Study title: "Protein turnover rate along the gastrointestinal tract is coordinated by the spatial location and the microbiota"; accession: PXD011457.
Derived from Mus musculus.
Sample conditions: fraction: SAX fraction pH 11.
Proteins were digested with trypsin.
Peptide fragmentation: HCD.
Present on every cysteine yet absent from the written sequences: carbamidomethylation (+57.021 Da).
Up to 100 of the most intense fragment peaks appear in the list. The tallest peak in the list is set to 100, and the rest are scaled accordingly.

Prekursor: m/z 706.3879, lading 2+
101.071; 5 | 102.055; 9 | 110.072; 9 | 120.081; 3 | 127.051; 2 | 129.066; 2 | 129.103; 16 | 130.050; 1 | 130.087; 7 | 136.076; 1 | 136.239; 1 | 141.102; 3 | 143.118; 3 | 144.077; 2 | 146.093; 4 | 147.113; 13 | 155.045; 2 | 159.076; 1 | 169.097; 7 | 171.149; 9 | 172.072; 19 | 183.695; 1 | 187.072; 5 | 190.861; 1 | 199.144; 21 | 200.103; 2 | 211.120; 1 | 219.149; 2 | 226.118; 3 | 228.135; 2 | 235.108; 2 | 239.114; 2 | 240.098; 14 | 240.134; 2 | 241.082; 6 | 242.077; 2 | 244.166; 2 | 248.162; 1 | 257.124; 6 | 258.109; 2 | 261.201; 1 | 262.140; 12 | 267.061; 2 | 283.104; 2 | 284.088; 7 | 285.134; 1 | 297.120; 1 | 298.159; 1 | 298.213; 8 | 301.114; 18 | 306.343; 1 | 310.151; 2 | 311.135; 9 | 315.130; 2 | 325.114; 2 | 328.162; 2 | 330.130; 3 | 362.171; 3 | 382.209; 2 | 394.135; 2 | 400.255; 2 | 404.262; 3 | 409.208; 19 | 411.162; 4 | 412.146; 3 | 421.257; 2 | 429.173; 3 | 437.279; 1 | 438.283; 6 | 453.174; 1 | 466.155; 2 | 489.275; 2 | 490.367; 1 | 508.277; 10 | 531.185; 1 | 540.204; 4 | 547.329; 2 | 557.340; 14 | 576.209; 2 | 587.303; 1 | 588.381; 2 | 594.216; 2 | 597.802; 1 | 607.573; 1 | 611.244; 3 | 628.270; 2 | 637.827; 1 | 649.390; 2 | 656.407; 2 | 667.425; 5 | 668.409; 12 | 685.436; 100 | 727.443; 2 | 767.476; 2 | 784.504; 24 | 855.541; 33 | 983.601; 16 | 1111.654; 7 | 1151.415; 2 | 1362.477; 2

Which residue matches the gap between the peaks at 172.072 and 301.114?
The two peaks differ by 129.042; this matches glutamate (E), residue mass 129.043.

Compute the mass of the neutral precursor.
1410.761 Da, obtained as 2 × (m/z − 1.00728).

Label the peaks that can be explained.
Q immonium at 101.07; E immonium at 102.06; y1-H2O at 129.10; y1-NH3 at 130.09; int. PA-CO at 141.10; a2 at 144.08; y1 at 147.11; b2-NH3 at 155.05; int. GE-CO at 159.08; int. PA at 169.10; b2 at 172.07; int. GE at 187.07; int. QA at 200.10; int. EQ-H2O at 240.10; y2 at 248.16; int. QQ at 257.12; int. EQ at 258.11; b3-H2O at 283.10; b3-NH3 at 284.09; int. GEQ-H2O at 297.12; b3 at 301.11; int. GEQ at 315.13; int. QQA at 328.16; y3 at 404.26; b4-H2O at 411.16; b4-NH3 at 412.15; b4 at 429.17; int. PALR at 438.28; b5-NH3 at 540.20; y10-H2O++ at 547.33; y5 at 588.38; b6-NH3 at 611.24; b6 at 628.27; y6-H2O at 667.43; y6-NH3 at 668.41; y6 at 685.44; y7-NH3 at 767.48; y7 at 784.50; y8 at 855.54; y9 at 983.60; y10 at 1111.65

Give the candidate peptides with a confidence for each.
NGEQQAVPALRTK (secure)

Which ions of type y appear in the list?
y1, y2, y3, y5, y6, y7, y8, y9 and y10.

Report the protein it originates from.
Protein disulfide-isomerase A5 (Pdia5, Q921X9), residues 358 to 370.